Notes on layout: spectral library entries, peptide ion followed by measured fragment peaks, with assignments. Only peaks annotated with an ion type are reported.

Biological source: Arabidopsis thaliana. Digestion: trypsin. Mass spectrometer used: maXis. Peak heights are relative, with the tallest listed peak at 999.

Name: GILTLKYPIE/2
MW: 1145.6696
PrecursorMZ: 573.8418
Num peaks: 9
261.144 134 y2
358.200 999 y3
367.235 214 b4-H2O
385.245 187 b4
521.255 638 y4
649.351 192 y5
771.485 207 b7-H2O
789.476 459 b7
863.488 114 y7
Confidence: confident